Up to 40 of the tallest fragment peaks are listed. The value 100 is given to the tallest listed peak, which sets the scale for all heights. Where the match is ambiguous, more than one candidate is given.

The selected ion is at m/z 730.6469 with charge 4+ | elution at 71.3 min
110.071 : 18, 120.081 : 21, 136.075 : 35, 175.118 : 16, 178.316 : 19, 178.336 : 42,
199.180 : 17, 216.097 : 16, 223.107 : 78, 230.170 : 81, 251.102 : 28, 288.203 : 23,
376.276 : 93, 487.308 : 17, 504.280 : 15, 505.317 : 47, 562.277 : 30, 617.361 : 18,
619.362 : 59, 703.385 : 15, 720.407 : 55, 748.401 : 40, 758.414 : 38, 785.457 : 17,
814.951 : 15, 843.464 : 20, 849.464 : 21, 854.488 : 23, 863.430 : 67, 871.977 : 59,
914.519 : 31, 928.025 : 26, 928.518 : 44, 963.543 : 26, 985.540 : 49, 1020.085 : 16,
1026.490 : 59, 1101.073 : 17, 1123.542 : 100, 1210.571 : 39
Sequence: [Acetyl]-MVEADRPGK[TMT6plex]LFIGGLNTETNEK[TMT6plex], probability 99%
Mods: acetylation on the N-terminus, a TMT 6/10/11-plex tag on K9 and a TMT 6/10/11-plex tag on K22
Error: +0.3 ppm
Backbone bonds with an ion: 10 of 21
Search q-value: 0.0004
Neutral mass: 2918.558 Da
Order not fixed by the main ion series: M1-F11, T17-E18
Fragment matches: 376.28 [y1] | 505.32 [y2] | 619.36 [y3] | 720.41 [y4] | 758.41 [b11 2+] | 814.95 [b12 2+] | 843.46 [b13 2+] | 871.98 [b14 2+] | 928.52 [b15 2+] | 985.54 [b16 2+] | 487.31 [y2-H2O] | 703.39 [y4-NH3] | 120.08 [imm(F)] | 230.17 [cleaved tag]

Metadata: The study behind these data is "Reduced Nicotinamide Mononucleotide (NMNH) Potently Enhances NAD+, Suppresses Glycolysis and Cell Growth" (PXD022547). Taxonomy: Homo sapiens. Sample conditions: material: cultured cells. Digested with trypsin. Data were collected with HCD fragmentation on Orbitrap Fusion Lumos.